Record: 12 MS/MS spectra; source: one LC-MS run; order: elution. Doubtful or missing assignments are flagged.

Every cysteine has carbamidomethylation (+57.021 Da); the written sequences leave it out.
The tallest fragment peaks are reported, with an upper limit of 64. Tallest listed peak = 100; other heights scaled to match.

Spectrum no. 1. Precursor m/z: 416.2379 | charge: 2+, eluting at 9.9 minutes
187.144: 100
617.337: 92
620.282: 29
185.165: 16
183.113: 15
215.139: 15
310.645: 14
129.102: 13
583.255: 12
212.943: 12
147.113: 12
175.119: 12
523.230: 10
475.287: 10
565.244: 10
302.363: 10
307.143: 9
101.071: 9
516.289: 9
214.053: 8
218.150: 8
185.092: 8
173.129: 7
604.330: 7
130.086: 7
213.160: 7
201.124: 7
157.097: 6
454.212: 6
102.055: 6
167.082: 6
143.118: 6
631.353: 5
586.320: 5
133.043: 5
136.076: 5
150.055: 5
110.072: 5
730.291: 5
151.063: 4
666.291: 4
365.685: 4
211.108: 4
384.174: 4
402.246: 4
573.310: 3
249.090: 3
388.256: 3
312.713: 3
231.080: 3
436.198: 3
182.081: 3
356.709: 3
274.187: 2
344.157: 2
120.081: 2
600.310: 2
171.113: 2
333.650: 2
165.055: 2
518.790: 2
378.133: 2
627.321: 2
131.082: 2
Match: TITNQVR
Reliability: confident
Cleavage: one end was not made by the enzyme
Explained peaks: 101.071 Imm-Q | 175.119 y1 | 187.144 a2 | 215.139 b2 | 274.187 y2 | 344.157 internal-TNQ | 356.709 y6-18^2+ | 402.246 y3 | 516.289 y4 | 600.310 y5-17 | 617.337 y5

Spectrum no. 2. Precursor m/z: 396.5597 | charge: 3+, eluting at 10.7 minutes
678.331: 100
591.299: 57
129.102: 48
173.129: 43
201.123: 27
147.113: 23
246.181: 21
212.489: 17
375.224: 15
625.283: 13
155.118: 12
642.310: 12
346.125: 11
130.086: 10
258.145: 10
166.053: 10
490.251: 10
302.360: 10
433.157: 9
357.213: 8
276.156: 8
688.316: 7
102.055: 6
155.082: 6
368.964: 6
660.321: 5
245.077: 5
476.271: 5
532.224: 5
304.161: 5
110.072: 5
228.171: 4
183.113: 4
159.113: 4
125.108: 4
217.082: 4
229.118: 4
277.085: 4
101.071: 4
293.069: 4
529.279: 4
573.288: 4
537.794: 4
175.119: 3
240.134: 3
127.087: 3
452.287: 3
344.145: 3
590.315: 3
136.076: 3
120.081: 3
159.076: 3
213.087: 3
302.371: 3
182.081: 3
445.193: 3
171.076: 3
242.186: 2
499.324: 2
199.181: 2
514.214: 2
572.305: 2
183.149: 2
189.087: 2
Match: IKVEQNTVQ[Deamidated]K
Reliability: probable
Explained peaks: 101.071 Imm-Q | 102.055 Imm-E | 129.102 y1-18 | 130.086 y1-17 | 147.113 y1 | 242.186 b2 | 258.145 y2-18 | 276.156 y2 | 357.213 y3-18 | 375.224 y3 | 452.287 b4-18 | 476.271 y4 | 529.279 y9-17^2+ | 537.794 y9^2+ | 572.305 y5-18 | 573.288 y5-17 | 590.315 y5

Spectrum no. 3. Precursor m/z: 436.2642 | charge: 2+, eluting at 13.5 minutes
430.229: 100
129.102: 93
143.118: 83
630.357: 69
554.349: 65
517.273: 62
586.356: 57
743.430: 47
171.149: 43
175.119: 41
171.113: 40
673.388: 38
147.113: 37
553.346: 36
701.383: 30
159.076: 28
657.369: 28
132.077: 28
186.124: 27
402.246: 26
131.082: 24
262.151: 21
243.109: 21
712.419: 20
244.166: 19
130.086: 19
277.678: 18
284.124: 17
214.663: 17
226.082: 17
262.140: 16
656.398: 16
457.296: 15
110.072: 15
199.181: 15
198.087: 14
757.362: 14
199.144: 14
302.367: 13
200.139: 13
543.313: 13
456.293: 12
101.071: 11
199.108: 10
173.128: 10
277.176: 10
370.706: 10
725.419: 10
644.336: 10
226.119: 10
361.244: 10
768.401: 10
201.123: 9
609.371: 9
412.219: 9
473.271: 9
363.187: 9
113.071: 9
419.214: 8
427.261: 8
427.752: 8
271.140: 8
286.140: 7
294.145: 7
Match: KSLIPADK
Reliability: probable
Cleavage: one end was not made by the enzyme
Explained peaks: 129.102 y1-18 | 130.086 y1-17 | 147.113 y1 | 199.108 b2-17 | 262.140 y2 | 412.219 y4-18 | 427.261 p-18^2+ | 427.752 p-17^2+ | 430.229 y4 | 543.313 y5 | 656.398 y6 | 725.419 b7 | 743.430 y7

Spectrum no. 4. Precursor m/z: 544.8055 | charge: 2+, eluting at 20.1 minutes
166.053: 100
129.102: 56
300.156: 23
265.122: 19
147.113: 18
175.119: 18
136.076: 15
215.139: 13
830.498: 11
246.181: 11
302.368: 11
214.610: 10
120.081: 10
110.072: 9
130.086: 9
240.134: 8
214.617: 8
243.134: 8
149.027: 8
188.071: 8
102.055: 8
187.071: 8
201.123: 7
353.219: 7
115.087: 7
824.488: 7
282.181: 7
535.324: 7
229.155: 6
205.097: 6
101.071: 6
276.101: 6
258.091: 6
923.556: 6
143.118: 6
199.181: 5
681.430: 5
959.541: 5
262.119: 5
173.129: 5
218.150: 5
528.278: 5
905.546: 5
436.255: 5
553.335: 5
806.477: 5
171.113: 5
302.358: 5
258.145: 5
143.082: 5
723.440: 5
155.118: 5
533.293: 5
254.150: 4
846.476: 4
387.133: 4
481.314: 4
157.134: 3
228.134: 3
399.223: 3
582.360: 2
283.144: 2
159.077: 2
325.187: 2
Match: LEKPLAATVM[Oxidation]
Reliability: possible
Explained peaks: 102.055 Imm-E | 166.053 y1 | 201.123 y2-64 | 215.139 a2 | 243.134 b2 | 265.122 y2 | 282.181 b5-18^2+ | 353.219 b3-18 | 553.335 internal-PLAATV | 723.440 b7 | 806.477 b8-18 | 824.488 b8 | 846.476 y8 | 905.546 b9-18 | 923.556 b9

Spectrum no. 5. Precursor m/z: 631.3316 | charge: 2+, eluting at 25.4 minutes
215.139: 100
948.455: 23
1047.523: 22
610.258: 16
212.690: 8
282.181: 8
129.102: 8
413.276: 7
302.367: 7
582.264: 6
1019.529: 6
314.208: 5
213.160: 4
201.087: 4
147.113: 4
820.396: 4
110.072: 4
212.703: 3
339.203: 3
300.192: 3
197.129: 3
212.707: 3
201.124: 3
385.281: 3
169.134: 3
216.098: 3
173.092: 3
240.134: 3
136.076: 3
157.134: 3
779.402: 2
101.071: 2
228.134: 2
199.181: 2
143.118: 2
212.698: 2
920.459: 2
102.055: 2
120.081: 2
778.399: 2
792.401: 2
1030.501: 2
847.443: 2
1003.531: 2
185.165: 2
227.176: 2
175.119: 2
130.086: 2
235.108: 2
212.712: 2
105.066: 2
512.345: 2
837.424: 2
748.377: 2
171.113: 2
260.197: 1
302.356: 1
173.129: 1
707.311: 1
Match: AENTGHPIQVPV
Reliability: confident
Cleavage: one end was not made by the enzyme
Explained peaks: 101.071 Imm-Q | 102.055 Imm-E | 110.072 Imm-H | 173.092 a2 | 197.129 y2-18 | 201.087 b2 | 215.139 y2 | 216.098 internal-NT | 228.134 internal-QV | 314.208 y3 | 339.203 internal-PIQ | 582.264 a6 | 610.258 b6 | 707.311 b7 | 792.401 a8 | 820.396 b8 | 920.459 a9 | 948.455 b9 | 1019.529 a10 | 1030.501 b10-17 | 1047.523 b10

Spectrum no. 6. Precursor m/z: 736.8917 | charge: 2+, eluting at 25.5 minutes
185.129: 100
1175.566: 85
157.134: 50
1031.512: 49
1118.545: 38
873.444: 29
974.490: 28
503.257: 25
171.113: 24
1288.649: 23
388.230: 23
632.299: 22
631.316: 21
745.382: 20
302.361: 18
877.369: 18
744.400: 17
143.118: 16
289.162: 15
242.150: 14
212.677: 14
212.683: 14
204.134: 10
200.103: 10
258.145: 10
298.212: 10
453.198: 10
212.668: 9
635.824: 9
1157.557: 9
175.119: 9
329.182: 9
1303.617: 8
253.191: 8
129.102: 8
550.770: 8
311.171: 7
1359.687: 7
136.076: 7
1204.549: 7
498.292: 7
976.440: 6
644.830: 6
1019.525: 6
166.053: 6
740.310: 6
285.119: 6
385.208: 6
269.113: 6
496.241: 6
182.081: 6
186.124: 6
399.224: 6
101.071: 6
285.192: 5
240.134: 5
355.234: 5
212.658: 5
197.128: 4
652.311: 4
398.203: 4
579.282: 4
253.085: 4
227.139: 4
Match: IALGSGTQ[Deamidated]IQDVNR
Reliability: possible
Other contenders: IALGSGTQIQ[Deamidated]DVNR, possible
Explained peaks, assuming the first: 101.071 Imm-Q | 143.118 internal-LG-28 | 157.134 a2 | 171.113 internal-LG | 175.119 y1 | 185.129 b2 | 240.134 internal-LGS-18 | 242.150 internal-IQ | 258.145 internal-LGS | 289.162 y2 | 298.212 b3 | 329.182 internal-ALGS | 355.234 b4 | 388.230 y3 | 503.257 y4 | 550.770 y10-18^2+ | 579.282 y11-18^2+ | 631.316 y5 | 635.824 y12-18^2+ | 644.830 y12^2+ | 744.400 y6 | 873.444 y7 | 974.490 y8 | 1031.512 y9 | 1118.545 y10 | 1157.557 y11-18 | 1175.566 y11 | 1288.649 y12 | 1359.687 y13

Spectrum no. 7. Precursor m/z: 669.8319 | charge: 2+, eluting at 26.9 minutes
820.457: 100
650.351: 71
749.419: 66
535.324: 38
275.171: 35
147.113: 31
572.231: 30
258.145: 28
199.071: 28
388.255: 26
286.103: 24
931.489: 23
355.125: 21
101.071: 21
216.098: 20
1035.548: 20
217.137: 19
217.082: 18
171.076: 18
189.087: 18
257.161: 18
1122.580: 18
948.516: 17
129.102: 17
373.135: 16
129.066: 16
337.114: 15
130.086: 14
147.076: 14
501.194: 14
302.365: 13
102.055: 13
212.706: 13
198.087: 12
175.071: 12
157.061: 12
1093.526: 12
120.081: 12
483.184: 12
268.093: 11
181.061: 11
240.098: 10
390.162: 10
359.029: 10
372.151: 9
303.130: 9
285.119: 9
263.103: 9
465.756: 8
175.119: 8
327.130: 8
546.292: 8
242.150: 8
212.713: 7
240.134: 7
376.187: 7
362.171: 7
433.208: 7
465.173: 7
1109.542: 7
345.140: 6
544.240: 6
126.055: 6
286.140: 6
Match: ESSSQAVDFLQK
Reliability: confident
Cleavage: one end was not made by the enzyme
Explained peaks: 101.071 Imm-Q | 102.055 a1 | 120.081 Imm-F | 129.102 y1-18 | 130.086 y1-17 | 147.076 internal-SS-28 | 147.113 y1 | 157.061 internal-SS-18 | 175.071 internal-SS | 189.087 a2 | 198.087 internal-SQ-18 | 199.071 b2-18 | 216.098 internal-SQ | 217.082 b2 | 242.150 internal-LQ | 257.161 y2-18 | 258.145 y2-17 | 263.103 internal-DF | 275.171 y2 | 285.119 internal-SSQ-18 | 286.103 b3-18 | 286.140 internal-AVD | 303.130 internal-SSQ | 362.171 internal-VDF | 373.135 b4-18 | 376.187 internal-DFL | 388.255 y3 | 390.162 internal-SSSQ | 433.208 internal-AVDF | 465.756 y8-18^2+ | 501.194 b5-18 | 535.324 y4 | 572.231 b6-18 | 650.351 y5 | 749.419 y6 | 820.457 y7 | 931.489 y8-17 | 948.516 y8 | 1035.548 y9 | 1122.580 y10

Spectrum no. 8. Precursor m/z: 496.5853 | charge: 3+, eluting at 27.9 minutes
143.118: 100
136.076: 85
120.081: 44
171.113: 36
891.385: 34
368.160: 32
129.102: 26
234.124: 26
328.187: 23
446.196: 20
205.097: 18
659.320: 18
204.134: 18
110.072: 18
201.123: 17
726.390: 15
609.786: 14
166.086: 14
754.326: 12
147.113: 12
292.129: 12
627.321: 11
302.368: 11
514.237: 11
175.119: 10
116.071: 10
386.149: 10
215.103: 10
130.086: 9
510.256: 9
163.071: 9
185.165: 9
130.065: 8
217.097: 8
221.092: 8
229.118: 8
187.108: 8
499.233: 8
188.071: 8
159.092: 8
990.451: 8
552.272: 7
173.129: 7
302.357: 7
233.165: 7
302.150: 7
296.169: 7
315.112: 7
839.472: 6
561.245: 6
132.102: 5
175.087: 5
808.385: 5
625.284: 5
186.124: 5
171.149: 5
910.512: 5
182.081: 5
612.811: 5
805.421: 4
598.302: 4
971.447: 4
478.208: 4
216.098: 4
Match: AVVDLVHEDYE[Methyl]GK
Reliability: probable
Explained peaks: 110.072 Imm-H | 129.102 y1-18 | 130.086 y1-17 | 136.076 Imm-Y | 143.118 a2 | 147.113 y1 | 171.113 b2 | 186.124 y2-18 | 187.108 y2-17 | 201.123 internal-DL-28 | 204.134 y2 | 215.103 internal-VD | 229.118 internal-DL | 328.187 internal-VDL | 446.196 y7^2+ | 510.256 y4 | 552.272 y9^2+ | 609.786 y10^2+ | 625.284 y5 | 659.320 y11^2+ | 754.326 y6 | 891.385 y7 | 990.451 y8

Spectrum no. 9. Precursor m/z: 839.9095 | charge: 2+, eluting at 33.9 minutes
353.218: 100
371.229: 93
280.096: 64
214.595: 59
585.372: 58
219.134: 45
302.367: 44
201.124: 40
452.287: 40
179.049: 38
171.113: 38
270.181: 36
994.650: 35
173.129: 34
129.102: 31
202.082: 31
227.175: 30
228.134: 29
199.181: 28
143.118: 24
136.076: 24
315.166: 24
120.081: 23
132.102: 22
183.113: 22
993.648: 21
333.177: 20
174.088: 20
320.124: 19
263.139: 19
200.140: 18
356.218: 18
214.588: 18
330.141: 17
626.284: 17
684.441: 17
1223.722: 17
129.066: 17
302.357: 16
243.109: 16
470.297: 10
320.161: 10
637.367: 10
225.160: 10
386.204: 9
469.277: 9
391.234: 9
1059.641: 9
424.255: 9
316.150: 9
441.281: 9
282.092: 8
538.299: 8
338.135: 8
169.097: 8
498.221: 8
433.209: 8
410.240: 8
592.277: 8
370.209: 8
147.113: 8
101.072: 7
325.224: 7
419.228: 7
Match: GLVTVGGAGSNSSMGANSL
Reliability: probable
Cleavage: one end was not made by the enzyme
Explained peaks: 132.102 y1 | 143.118 a2 | 171.113 b2 | 201.124 y2-18 | 219.134 y2 | 243.109 internal-GAN | 270.181 b3 | 315.166 y3-18 | 316.150 y3-17 | 330.141 internal-AGSN | 333.177 y3 | 353.218 b4-18 | 371.229 b4 | 386.204 y4-18 | 452.287 b5-18 | 470.297 b5 | 592.277 y6 | 637.367 b8-18

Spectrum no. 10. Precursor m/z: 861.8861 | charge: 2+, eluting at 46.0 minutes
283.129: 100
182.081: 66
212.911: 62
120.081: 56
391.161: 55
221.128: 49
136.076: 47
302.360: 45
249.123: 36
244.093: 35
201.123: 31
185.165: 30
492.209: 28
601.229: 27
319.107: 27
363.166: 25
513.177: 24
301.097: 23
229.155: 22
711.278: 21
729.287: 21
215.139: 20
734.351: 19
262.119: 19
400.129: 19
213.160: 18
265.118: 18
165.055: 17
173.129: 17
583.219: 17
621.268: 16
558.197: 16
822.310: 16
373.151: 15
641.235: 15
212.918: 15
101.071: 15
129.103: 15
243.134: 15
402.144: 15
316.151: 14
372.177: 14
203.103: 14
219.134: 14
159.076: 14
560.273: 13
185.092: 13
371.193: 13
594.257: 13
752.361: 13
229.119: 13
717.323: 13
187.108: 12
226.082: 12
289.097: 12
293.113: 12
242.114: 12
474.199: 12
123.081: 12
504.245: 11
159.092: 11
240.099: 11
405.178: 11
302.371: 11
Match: TFNEFLLEQCGTTY
Reliability: confident
Cleavage: one end was not made by the enzyme
Explained peaks: 101.071 Imm-Q | 120.081 Imm-F | 136.076 Imm-Y | 182.081 y1 | 221.128 a2 | 249.123 b2 | 265.118 y2-18 | 283.129 y2 | 301.097 internal-CGT-18 | 319.107 internal-CGT | 363.166 b3 | 371.193 internal-LEQ | 373.151 internal-FNE-18 | 391.161 internal-FNE | 474.199 b4-18 | 492.209 b4 | 504.245 internal-NEFL | 583.219 y5-18 | 601.229 y5 | 621.268 b5-18 | 711.278 y6-18 | 729.287 y6 | 734.351 b6-18 | 752.361 b6

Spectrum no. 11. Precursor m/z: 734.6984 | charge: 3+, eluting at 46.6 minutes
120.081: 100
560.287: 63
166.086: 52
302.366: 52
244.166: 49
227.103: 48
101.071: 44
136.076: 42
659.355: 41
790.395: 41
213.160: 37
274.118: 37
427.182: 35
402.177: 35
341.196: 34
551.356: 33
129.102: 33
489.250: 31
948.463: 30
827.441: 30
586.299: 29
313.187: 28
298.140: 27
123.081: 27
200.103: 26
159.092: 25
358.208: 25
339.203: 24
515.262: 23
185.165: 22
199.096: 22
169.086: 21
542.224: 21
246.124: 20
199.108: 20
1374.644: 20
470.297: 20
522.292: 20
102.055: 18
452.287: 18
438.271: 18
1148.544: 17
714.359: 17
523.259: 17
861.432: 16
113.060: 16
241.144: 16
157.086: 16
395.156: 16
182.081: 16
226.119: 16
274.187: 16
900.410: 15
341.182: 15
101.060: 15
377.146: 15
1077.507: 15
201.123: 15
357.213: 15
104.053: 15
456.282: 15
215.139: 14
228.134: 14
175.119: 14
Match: SWQLAQIPEAESAMVAMNPK picked at isotope +1
Reliability: confident
Explained peaks: 101.071 Imm-Q | 102.055 Imm-E | 104.053 Imm-M | 129.102 y1-18 | 159.092 Imm-W | 244.166 y2 | 246.124 a2 | 274.118 b2 | 298.140 internal-PEA | 313.187 internal-QLA | 339.203 internal-QIP | 341.182 y3-17 | 358.208 y3 | 402.177 b3 | 427.182 internal-PEAE | 489.250 y4 | 515.262 b4 | 560.287 y5 | 586.299 b5 | 659.355 y6 | 714.359 b6 | 790.395 y7 | 827.441 b7 | 861.432 y8 | 948.463 y9 | 1077.507 y10 | 1148.544 y11 | 1374.644 y13

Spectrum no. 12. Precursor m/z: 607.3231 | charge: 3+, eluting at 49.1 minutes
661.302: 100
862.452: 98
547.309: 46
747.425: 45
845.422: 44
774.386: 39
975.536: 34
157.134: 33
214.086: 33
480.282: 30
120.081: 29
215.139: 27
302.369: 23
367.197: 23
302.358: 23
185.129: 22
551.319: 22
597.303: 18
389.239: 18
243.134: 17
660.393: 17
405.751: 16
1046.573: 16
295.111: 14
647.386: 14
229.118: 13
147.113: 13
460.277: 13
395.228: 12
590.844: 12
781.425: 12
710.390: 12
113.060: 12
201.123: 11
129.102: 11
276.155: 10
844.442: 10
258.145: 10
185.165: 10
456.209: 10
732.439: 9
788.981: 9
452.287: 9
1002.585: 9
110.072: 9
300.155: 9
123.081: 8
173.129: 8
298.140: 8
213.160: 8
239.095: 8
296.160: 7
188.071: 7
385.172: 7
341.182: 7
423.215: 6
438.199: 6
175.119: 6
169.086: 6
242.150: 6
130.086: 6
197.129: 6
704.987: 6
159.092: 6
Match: FM[Oxidation]PPTAIAIDSISALEK
Reliability: confident
Cleavage: one end was not made by the enzyme
Explained peaks: 120.081 Imm-F | 129.102 y1-18 | 130.086 y1-17 | 147.113 y1 | 157.134 internal-AI-28 | 173.129 internal-SI-28 | 185.129 internal-AI | 201.123 internal-SI | 215.139 internal-LE-28 | 229.118 internal-ID | 243.134 internal-LE | 258.145 y2-18 | 276.155 y2 | 295.111 b2 | 296.160 internal-PPT | 300.155 internal-AID | 367.197 internal-PPTA | 389.239 y3 | 423.215 y8-17^2+ | 460.277 y4 | 480.282 internal-PPTAI | 547.309 y5 | 551.319 internal-PPTAIA | 597.303 b6-64 | 660.393 y6 | 661.302 b6 | 710.390 b7-64 | 747.425 y7 | 774.386 b7 | 781.425 b8-64 | 844.442 y8-18 | 845.422 b8 | 862.452 y8 | 975.536 y9 | 1046.573 y10

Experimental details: The sample analysed here came from Legionella pneumophila. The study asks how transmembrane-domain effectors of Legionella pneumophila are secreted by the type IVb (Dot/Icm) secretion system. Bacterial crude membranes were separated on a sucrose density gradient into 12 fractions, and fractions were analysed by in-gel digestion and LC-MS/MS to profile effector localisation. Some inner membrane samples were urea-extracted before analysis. The peptides result from digestion with trypsin. Fragmentation was carried out by HCD, with Q Exactive as the instrument.